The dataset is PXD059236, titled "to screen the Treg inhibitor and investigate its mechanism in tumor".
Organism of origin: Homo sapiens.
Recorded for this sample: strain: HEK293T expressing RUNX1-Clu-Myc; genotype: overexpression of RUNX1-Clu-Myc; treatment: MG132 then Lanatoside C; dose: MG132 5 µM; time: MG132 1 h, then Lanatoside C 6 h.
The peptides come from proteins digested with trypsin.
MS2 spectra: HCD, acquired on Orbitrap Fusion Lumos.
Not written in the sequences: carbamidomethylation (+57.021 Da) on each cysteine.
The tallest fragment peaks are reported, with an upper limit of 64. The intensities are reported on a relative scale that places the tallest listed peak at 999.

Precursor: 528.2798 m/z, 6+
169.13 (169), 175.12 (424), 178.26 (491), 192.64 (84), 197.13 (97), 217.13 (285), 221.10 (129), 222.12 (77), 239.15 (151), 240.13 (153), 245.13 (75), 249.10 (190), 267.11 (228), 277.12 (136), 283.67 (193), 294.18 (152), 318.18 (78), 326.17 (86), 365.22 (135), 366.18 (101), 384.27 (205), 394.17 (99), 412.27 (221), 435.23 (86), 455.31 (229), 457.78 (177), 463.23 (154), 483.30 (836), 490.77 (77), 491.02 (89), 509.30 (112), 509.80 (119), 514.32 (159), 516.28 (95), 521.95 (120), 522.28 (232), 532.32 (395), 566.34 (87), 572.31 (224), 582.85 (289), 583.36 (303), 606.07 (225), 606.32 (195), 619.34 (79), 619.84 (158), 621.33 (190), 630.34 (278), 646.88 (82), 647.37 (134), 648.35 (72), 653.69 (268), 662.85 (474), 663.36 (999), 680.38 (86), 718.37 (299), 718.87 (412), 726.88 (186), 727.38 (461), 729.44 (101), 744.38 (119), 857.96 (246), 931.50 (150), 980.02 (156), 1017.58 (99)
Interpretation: VRGVAM(ox)NPVEHPFGGGNHQHIGKPSTIRR
Confidence in the match: high
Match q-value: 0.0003
Protein: Large ribosomal subunit protein uL2 (RPL8, P62917)
Position in protein: 199-227
Taxon: Homo sapiens
Neutral mass: 3163.635 Da
Order not fixed by the main ion series: V1-V4, P8-H11, G14-H18, G22-K23, P24-R28
Fragment matches:
169.13 169 unknown
175.12 424 y1+
178.26 491 unknown
192.64 84 unknown
197.13 97 unknown
217.13 285 unknown
221.10 129 unknown
222.12 77 unknown
239.15 151 b2-NH3+
240.13 153 unknown
245.13 75 unknown
249.10 190 unknown
267.11 228 unknown
277.12 136 unknown
283.67 193 unknown
294.18 152 unknown
318.18 78 unknown
326.17 86 int. PVE
365.22 135 y6++
366.18 101 int. VEH
384.27 205 a4+
394.17 99 unknown
412.27 221 b4+
435.23 86 unknown
455.31 229 a5+
457.78 177 y8++
463.23 154 int. PVEH
483.30 836 b5+
490.77 77 unknown
491.02 89 unknown
509.30 112 unknown
509.80 119 unknown
514.32 159 y9++
516.28 95 unknown
521.95 120 unknown
522.28 232 unknown
532.32 395 unknown
566.34 87 b6-CH4SO+
572.31 224 y16+++
582.85 289 y10++
583.36 303 unknown
606.07 225 unknown
606.32 195 unknown
619.34 79 unknown
619.84 158 unknown
621.33 190 y17+++
630.34 278 b6+
646.88 82 y11++
647.37 134 unknown
648.35 72 unknown
653.69 268 y18+++
662.85 474 unknown
663.36 999 unknown
680.38 86 b7-CH4SO+
718.37 299 unknown
718.87 412 unknown
726.88 186 unknown
727.38 461 unknown
729.44 101 y6+
744.38 119 b7+
857.96 246 y16++
931.50 150 y17++
980.02 156 y18++
1017.58 99 unknown